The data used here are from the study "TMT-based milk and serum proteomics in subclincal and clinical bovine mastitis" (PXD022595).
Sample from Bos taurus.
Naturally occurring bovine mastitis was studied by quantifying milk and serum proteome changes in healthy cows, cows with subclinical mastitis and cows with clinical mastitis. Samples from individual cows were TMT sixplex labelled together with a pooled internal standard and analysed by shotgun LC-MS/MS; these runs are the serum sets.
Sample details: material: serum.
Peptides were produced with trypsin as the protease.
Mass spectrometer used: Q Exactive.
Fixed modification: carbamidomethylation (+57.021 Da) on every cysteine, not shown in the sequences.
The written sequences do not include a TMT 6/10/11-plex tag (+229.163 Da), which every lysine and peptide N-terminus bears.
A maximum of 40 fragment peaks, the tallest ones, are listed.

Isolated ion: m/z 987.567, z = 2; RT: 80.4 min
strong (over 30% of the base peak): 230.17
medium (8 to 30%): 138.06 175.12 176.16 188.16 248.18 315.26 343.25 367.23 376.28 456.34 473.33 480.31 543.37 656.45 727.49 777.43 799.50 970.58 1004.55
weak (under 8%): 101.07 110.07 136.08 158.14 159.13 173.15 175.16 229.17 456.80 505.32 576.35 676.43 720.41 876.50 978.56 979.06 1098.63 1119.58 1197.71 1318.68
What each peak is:
m/z 230.17: whole tag
m/z 343.25: b1
m/z 376.28: y1
m/z 777.43: y6
m/z 543.37: b3
m/z 456.34: b2
m/z 315.26: a1
m/z 970.58: b7
m/z 656.45: b4
m/z 727.49: b5
m/z 1004.55: y8
m/z 876.50: y7
m/z 505.32: y2
m/z 979.06: prec-NH3++
m/z 1318.68: y11
m/z 1098.63: b8
m/z 1119.58: y9
m/z 720.41: y5
m/z 101.07: Imm-Q
m/z 576.35: y3
m/z 1197.71: b9
m/z 978.56: prec-H2O++
First choice: ILSLAQDQVGGSAEK
Assignment confidence: very strong
Molecular formula: C80[13C]8H150N20[15N]2O28 | Theoretical neutral mass: 1973.1199 Da | Explained intensity: 65% | Backbone bonds with an ion: 13 of 14 | Measured neutral mass: 1973.119 Da | Order not fixed by the main ion series: G11-S12